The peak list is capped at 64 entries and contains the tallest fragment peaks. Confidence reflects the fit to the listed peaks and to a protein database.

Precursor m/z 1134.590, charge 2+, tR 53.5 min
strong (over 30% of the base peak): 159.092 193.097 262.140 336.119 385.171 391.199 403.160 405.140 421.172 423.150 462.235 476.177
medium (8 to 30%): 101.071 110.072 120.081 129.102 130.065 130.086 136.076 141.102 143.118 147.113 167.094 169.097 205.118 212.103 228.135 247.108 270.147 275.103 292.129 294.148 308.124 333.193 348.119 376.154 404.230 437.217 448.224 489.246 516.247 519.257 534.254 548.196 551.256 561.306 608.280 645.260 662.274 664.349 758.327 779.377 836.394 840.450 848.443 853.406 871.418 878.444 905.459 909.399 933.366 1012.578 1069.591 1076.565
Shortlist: {"EYQIIDM(+15.99)LIGPTLKDEVM(+15.99)K": "very likely, 90%"}
Modifications: oxidation on M7 and oxidation on M18 | Calculated monoisotopic mass: 2267.1429 Da | Share of listed intensity explained: 23% | Bonds covered: 6 of 18 | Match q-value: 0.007 | Observed mass: 2267.165 Da
Explained peaks: 101.071 = imm. Q; 129.102 = y1-H2O+; 130.086 = y1-NH3+; 136.076 = imm. Y; 147.113 = y1+; 275.103 = b2-H2O+; 294.148 = y2+; 403.160 = b3-H2O+; 421.172 = b3+; 516.247 = b4-H2O+; 534.254 = b4+; 909.399 = b7+; 1069.591 = y10-CH4SO+; 1076.565 = y9+

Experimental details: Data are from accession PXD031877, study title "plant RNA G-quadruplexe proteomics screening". Taxonomy: Arabidopsis thaliana. Biotin-RNA bound to streptavidin beads, pull-down from 7-day-old seedling lysate, elution by boiling in SDS loading buffer, SDS-PAGE, LC-MS/MS (Q Exactive HF-X), spectral counting. Conditions of this sample: material: 7-day-old seedling lysate. The digestion used trypsin. MS instrument: Q Exactive HF-X.